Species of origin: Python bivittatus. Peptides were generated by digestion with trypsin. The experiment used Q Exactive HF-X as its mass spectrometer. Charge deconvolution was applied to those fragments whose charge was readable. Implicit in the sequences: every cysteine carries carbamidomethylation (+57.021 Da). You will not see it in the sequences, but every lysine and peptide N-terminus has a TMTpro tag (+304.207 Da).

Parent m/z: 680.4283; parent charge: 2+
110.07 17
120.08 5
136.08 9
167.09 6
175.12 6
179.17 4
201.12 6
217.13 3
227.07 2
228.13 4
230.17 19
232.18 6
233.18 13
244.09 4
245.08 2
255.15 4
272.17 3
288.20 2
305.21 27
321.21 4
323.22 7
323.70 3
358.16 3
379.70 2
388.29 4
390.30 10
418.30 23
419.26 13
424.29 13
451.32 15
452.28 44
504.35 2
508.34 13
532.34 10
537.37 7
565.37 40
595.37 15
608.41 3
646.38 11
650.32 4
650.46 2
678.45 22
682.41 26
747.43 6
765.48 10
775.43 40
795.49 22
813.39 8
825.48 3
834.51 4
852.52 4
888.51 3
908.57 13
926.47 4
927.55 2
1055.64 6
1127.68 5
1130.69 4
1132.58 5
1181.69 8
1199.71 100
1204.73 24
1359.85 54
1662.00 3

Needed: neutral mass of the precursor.
The expression (m/z − 1.00728) × 2 evaluates to 1358.842 Da.

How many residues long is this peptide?
It contains 7 residues.

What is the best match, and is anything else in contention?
{"FILSSGK": "90%", "FLLSSGK": "10%"}
The sequence fits with Ile and with Leu.

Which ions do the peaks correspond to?
prec 1359.85; b1 452.28; b2 565.37; whole tag 305.21; y4 682.41; b3 678.45; y5 795.49; y1 451.32; y3 595.37; y6 908.57; a1 424.29; y2 508.34; b4 765.48; a2 537.37; immonium F 120.08; b5 852.52; b5-H2O 834.51; a3 650.46